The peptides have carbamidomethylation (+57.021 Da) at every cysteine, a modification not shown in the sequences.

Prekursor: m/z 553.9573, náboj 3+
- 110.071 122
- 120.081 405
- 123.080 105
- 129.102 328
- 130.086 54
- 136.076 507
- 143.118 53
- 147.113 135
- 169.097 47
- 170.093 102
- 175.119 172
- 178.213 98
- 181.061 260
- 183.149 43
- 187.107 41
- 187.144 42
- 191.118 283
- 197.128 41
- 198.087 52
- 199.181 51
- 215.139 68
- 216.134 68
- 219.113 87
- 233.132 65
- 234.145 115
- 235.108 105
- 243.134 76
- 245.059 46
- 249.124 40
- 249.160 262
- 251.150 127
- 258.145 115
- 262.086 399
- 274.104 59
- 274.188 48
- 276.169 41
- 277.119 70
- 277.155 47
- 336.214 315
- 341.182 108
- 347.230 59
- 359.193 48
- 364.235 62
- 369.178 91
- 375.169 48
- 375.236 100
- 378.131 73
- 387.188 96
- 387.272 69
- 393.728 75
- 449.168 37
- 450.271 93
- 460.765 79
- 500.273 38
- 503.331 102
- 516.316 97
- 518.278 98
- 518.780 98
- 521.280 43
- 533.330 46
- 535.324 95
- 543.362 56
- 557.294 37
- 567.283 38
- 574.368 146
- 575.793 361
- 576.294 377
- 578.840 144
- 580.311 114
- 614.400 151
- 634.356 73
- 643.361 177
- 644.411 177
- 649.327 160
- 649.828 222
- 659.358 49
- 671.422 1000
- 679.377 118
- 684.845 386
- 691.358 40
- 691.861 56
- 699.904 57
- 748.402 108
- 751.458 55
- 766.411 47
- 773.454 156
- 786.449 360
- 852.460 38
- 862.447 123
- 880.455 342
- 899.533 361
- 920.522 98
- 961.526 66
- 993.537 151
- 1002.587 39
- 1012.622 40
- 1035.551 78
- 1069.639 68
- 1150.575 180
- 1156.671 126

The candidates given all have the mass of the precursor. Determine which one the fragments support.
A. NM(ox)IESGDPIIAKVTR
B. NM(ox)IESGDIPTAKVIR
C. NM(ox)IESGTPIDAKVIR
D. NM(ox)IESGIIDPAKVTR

D = NM(ox)IESGIIDPAKVTR. Totals of matched b and y ions: 14 for A, 11 for B, 11 for C and 20 for D.

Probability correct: 0.90
Identified fragments:
175.119,y1
276.169,y2
375.236,y3
503.331,y4
574.368,y5
671.422,y6
336.214,y6++
786.449,y7
393.728,y7++
899.533,y8
450.271,y8++
1012.622,y9
1069.639,y10
535.324,y10++
1156.671,y11
578.840,y11++
643.361,y12++
699.904,y13++
262.086,b2
375.169,b3
634.356,y12-H2O++
198.087,b2-CH4SO
245.059,b2-NH3
258.145,internal-SGI
274.104,internal-ESG
387.188,internal-IESG